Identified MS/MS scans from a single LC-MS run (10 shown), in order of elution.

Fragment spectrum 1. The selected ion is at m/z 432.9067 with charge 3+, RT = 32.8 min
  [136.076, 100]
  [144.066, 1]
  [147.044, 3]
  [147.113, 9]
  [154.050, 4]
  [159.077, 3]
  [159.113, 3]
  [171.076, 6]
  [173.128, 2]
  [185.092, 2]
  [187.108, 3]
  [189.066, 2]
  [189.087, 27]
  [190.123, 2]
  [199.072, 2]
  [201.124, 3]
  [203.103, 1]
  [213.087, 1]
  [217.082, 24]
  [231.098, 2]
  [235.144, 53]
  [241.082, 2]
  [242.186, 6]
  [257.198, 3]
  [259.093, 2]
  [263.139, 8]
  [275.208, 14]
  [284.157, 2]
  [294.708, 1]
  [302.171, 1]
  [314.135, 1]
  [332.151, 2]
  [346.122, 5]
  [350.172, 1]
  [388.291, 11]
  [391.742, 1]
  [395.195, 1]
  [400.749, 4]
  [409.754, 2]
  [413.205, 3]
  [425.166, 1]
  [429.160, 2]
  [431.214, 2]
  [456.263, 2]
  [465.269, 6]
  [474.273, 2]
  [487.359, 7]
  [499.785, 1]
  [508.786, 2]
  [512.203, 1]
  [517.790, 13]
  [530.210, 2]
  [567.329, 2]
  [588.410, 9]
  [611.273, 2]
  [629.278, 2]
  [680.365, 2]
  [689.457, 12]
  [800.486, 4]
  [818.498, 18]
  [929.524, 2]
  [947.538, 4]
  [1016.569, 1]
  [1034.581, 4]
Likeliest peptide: YVSEETTVIKK (0.99)
Backbone bonds with an ion: 10 of 10
Protein: LEA8 (RvY_08658-1, A0A1D1V6M5)
Protein positions: 287-297
Neutral mass: 1295.698 Da
Assigned peaks: 136.08 is Imm-Y, 147.11 is y1, 159.11 is VS-CO internal, 173.13 is TV-CO internal, 185.09 is TT-H2O internal, 187.11 is VS internal, 189.09 is SE-CO internal, 199.07 is SE-H2O internal, 201.12 is TV internal, 203.10 is TT internal, 213.09 is ET-H2O internal, 217.08 is SE internal, 231.10 is ET internal, 235.14 is a2, 241.08 is EE-H2O internal, 242.19 is IK internal, 257.20 is y2-H2O, 259.09 is EE internal, 263.14 is b2, 275.21 is y2, 294.71 is y5 2+, 302.17 is TTV internal, 346.12 is SEE internal, 350.17 is b3, 388.29 is y3, 400.75 is y7-H2O 2+, 409.75 is y7 2+, 431.21 is ETTV internal, 465.27 is y8-H2O 2+, 474.27 is y8 2+, 487.36 is y4, 508.79 is y9-H2O 2+, 517.79 is y9 2+, 567.33 is y10 2+, 588.41 is y5, 689.46 is y6, 800.49 is y7-H2O, 818.50 is y7, 929.52 is y8-H2O, 947.54 is y8, 1016.57 is y9-H2O, 1034.58 is y9

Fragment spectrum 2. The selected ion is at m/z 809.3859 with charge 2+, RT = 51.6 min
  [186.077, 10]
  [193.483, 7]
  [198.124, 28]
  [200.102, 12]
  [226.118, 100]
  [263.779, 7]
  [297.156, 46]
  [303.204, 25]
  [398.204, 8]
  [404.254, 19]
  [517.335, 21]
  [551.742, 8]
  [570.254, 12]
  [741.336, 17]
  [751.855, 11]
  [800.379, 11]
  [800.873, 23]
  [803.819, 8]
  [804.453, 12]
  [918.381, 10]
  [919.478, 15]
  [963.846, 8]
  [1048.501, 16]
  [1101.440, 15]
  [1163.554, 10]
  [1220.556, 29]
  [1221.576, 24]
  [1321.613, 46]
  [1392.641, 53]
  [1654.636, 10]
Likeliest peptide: PQATGDEDATDITGVK (0.99)
Backbone bonds with an ion: 10 of 15
Protein: UNC93-like protein MFSD11 (RvY_09122-1, A0A1D1V875)
Protein positions: 2-17
Neutral mass: 1616.757 Da
Assigned peaks: 198.12 is a2, 200.10 is QA internal, 226.12 is b2, 297.16 is b3, 303.20 is y3, 398.20 is b4, 404.25 is y4, 517.34 is y5, 570.25 is b6, 751.86 is y15-H2O 2+, 800.38 is prec-H2O 2+, 800.87 is prec-NH3 2+, 804.45 is y8, 919.48 is y9, 1048.50 is y10, 1101.44 is b11, 1163.55 is y11, 1220.56 is y12, 1321.61 is y13, 1392.64 is y14

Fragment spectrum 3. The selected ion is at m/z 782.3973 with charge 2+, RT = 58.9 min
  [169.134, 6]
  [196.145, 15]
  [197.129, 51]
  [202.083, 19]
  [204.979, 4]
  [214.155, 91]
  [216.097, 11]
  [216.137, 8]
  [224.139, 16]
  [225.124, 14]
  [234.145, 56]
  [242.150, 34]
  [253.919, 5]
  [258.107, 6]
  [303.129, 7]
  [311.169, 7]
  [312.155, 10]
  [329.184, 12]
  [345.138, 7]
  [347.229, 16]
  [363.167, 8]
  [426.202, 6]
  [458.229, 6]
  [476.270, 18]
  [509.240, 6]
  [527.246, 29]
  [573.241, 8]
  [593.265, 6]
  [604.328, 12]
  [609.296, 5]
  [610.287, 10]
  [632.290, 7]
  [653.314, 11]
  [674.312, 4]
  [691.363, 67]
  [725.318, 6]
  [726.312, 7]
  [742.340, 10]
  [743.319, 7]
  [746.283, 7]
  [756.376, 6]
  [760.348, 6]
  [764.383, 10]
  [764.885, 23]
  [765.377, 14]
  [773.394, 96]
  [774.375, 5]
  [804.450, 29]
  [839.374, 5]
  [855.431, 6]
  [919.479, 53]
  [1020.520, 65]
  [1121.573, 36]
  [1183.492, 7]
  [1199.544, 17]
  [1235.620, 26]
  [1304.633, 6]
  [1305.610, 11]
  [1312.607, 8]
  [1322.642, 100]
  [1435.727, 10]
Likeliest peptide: QLSNTTDISQEISK (0.99)
Backbone bonds with an ion: 12 of 13
Protein: Serpin domain-containing protein (RvY_16493-1, A0A1D1VZH5)
Protein positions: 144-157
Neutral mass: 1562.780 Da
Assigned peaks: 202.08 is SN internal, 214.16 is a2, 216.10 is NT internal, 216.14 is y2-H2O, 224.14 is b2-H2O, 225.12 is b2-NH3, 234.15 is y2, 242.15 is b2, 258.11 is QE internal, 303.13 is SNT internal, 311.17 is b3-H2O, 312.16 is b3-NH3, 329.18 is b3, 345.14 is SQE internal, 347.23 is y3, 426.20 is b4-NH3, 476.27 is y4, 527.25 is b5-NH3, 604.33 is y5, 653.31 is y12-NH3 2+, 691.36 is y6, 742.34 is b7-H2O, 743.32 is b7-NH3, 760.35 is b7, 773.39 is prec-H2O 2+, 804.45 is y7, 855.43 is b8-H2O, 919.48 is y8, 1020.52 is y9, 1121.57 is y10, 1199.54 is b11-H2O, 1235.62 is y11, 1304.63 is y12-H2O, 1305.61 is y12-NH3, 1322.64 is y12, 1435.73 is y13

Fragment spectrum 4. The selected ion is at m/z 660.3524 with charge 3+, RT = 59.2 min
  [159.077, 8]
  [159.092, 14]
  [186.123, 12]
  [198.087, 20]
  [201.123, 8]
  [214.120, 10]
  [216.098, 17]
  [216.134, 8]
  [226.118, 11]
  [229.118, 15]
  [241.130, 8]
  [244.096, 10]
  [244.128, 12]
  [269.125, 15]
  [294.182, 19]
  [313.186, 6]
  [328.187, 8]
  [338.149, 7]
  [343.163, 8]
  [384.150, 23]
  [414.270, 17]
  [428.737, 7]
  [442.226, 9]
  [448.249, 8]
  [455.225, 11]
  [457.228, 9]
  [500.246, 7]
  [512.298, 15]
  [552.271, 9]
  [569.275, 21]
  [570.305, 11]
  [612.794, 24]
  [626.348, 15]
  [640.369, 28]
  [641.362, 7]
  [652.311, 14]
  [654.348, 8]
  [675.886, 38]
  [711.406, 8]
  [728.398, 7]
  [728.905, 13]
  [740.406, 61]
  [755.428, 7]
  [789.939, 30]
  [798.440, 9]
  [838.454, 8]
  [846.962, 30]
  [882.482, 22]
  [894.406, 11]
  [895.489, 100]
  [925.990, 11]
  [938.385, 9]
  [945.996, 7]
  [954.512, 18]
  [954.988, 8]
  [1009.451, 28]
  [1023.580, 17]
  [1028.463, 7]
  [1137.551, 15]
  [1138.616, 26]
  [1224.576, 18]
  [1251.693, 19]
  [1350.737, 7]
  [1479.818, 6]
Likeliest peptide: AGSANVEVLDKPSAPEGPLK (0.99)
Backbone bonds with an ion: 15 of 19
Protein: Titin (RvY_00244, A0A1D1UFR1)
Protein positions: 4101-4120
Neutral mass: 1978.035 Da
Assigned peaks: 159.08 is SA internal, 186.12 is NV-CO internal, 198.09 is b3-H2O, 201.12 is VE-CO internal, 214.12 is NV internal, 216.10 is b3, 216.13 is DK-CO internal, 229.12 is VE internal, 244.13 is DK internal, 269.13 is b4-H2O, 313.19 is KPS internal, 328.19 is VEV internal, 343.16 is NVE internal, 384.15 is b5-NH3, 414.27 is y4, 448.25 is y9 2+, 457.23 is EVLD internal, 500.25 is b6, 512.30 is y10 2+, 626.35 is y12 2+, 640.37 is y6, 654.35 is prec-H2O 3+, 675.89 is y13 2+, 711.41 is y7, 740.41 is y14 2+, 789.94 is y15 2+, 798.44 is y8, 838.45 is y16-NH3 2+, 846.96 is y16 2+, 882.48 is y17 2+, 895.49 is y9, 925.99 is y18 2+, 946.00 is y19-NH3 2+, 954.51 is y19 2+, 1023.58 is y10, 1138.62 is y11, 1251.69 is y12, 1479.82 is y14

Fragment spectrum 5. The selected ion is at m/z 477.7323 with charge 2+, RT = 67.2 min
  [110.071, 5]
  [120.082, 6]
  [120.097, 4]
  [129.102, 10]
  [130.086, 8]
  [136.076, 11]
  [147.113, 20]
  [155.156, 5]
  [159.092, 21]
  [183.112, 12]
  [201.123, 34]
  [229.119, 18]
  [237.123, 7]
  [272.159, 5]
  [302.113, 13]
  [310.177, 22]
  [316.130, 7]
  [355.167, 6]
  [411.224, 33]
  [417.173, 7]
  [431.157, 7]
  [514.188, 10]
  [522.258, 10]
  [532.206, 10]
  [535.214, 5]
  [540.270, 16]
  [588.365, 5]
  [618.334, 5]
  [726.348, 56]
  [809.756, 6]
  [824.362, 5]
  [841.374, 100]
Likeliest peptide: IDWETYK (0.99)
Backbone bonds with an ion: 6 of 6
Protein: ATP synthase subunit d, mitochondrial (RvY_18501-1, A0A1D1W7I6)
Protein positions: 52-58
Neutral mass: 953.450 Da
Assigned peaks: 129.10 is y1-H2O, 130.09 is y1-NH3, 136.08 is Imm-Y, 147.11 is y1, 159.09 is Imm-W, 201.12 is a2, 229.12 is b2, 302.11 is DW internal, 310.18 is y2, 316.13 is WE internal, 355.17 is y5-NH3 2+, 411.22 is y3, 431.16 is DWE internal, 522.26 is y4-H2O, 532.21 is DWET internal, 540.27 is y4, 726.35 is y5, 841.37 is y6

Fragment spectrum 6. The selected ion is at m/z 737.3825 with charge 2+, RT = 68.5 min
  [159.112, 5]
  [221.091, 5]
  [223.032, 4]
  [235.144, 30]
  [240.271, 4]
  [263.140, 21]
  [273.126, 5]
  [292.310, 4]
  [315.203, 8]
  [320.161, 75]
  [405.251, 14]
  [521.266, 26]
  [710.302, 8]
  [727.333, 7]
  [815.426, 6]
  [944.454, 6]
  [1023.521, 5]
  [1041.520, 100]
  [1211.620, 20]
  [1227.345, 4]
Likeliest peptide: VYGLPENEGSLPAK (0.90)
Backbone bonds with an ion: 5 of 13
Protein: CYTH domain-containing protein (RvY_08168-1, A0A1D1VAL8)
Protein positions: 141-154
Neutral mass: 1472.750 Da
Assigned peaks: 221.09 is YG internal, 235.14 is a2, 263.14 is b2, 315.20 is y3, 320.16 is b3, 521.27 is y10 2+, 815.43 is y8, 1023.52 is y10-H2O, 1041.52 is y10, 1211.62 is y12

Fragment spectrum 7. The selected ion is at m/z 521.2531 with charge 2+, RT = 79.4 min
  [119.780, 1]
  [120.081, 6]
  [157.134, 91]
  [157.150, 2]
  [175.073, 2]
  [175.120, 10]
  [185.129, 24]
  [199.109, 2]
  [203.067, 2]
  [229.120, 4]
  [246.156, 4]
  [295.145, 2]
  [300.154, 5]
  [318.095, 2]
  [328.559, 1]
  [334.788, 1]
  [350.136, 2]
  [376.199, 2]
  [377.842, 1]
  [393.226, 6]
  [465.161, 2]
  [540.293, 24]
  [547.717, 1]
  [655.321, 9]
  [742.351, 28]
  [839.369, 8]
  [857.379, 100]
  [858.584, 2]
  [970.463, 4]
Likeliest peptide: ALDSDFFAR (0.99)
Backbone bonds with an ion: 8 of 8
Protein: acetyl-CoA C-acyltransferase (RvY_19303-1, A0A1D1W8Z9)
Protein positions: 426-434
Neutral mass: 1040.492 Da
Assigned peaks: 120.08 is Imm-F, 157.13 is a2, 175.07 is DS-CO internal, 175.12 is y1, 185.13 is b2, 203.07 is DS internal, 229.12 is LD internal, 246.16 is y2, 295.15 is FF internal, 300.15 is b3, 318.10 is DSD internal, 350.14 is SDF internal, 376.20 is y3-NH3, 393.23 is y3, 465.16 is DSDF internal, 540.29 is y4, 655.32 is y5, 742.35 is y6, 839.37 is y7-H2O, 857.38 is y7, 970.46 is y8

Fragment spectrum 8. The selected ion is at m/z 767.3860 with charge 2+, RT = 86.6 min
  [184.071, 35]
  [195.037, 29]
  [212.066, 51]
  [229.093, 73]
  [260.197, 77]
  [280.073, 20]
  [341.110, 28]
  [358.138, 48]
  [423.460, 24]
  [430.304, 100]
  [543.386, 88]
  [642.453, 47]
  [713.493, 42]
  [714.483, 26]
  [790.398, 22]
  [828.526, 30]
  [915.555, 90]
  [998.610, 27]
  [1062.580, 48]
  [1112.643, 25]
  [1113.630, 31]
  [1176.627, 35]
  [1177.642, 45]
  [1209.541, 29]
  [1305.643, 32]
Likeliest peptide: NNENM[Oxidation]SDAVLGLLK (0.99)
Backbone bonds with an ion: 10 of 13
Protein: Late endosomal/lysosomal adaptor and MAPK and MTOR activator 4 (RvY_00575-1, A0A1D1UKH9)
Protein positions: 35-48
Neutral mass: 1532.757 Da
Assigned peaks: 212.07 is b2-NH3, 229.09 is b2, 260.20 is y2, 341.11 is b3-NH3, 358.14 is b3, 430.30 is y4, 543.39 is y5, 642.45 is y6, 713.49 is y7, 828.53 is y8, 915.56 is y9, 1062.58 is y10, 1176.63 is y11

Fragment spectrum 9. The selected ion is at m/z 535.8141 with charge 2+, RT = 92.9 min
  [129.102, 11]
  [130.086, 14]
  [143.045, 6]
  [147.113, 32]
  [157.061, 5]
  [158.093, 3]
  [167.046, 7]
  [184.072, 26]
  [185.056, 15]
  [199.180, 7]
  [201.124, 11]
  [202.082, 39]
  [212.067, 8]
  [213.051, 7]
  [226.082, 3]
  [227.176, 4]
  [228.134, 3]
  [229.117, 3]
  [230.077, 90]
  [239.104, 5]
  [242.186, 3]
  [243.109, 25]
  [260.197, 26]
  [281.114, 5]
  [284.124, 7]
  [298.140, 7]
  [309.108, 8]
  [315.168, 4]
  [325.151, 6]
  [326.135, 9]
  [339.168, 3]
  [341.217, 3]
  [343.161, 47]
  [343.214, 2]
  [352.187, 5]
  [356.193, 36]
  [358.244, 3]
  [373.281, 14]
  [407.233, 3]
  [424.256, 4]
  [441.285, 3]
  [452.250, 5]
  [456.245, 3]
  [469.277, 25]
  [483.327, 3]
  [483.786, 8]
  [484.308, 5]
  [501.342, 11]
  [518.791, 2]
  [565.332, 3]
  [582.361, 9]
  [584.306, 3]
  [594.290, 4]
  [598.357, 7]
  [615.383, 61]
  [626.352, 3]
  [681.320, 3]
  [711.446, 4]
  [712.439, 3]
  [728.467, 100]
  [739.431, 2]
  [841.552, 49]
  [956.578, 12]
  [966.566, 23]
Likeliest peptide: NDLLNQILK (0.99)
Backbone bonds with an ion: 8 of 8
Protein: SEA domain-containing protein (RvY_16129-2, A0A1D1VXD7)
Protein positions: 399-407
Neutral mass: 1069.614 Da
Assigned peaks: 129.10 is y1-H2O, 130.09 is y1-NH3, 147.11 is y1, 199.18 is LL-CO internal, 201.12 is DL-CO internal, 202.08 is a2, 212.07 is b2-H2O, 213.05 is b2-NH3, 227.18 is LL internal, 228.13 is LN internal, 229.12 is DL internal, 230.08 is b2, 242.19 is y2-H2O, 243.11 is NQ internal, 260.20 is y2, 315.17 is a3, 325.15 is b3-H2O, 326.14 is b3-NH3, 341.22 is LLN internal, 343.16 is b3, 356.19 is LNQ internal, 373.28 is y3, 456.25 is b4, 469.28 is LLNQ internal, 483.33 is y4-H2O, 501.34 is y4, 598.36 is y5-NH3, 615.38 is y5, 681.32 is b6-NH3, 711.45 is y6-NH3, 728.47 is y6, 841.55 is y7, 956.58 is y8

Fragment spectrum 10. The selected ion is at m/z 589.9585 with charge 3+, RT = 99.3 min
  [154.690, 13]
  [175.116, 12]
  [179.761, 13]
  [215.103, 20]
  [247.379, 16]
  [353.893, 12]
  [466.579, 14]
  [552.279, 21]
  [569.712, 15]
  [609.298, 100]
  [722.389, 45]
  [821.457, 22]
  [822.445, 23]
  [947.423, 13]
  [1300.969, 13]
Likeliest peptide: VDSQVDVGM[Oxidation]VLGYVDR (0.90)
Backbone bonds with an ion: 6 of 15
Protein: Uncharacterized protein (RvY_00531, A0A1D1UJD6)
Protein positions: 160-175
Neutral mass: 1766.854 Da
Assigned peaks: 175.12 is y1, 215.10 is b2, 552.28 is y4, 609.30 is y5, 722.39 is y6, 821.46 is y7, 947.42 is b9

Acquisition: The study's record names Ramazzottius varieornatus and Hypsibius exemplaris. Digestion enzyme: trypsin. Spectra from Orbitrap Exploris 480, fragmentation method HCD.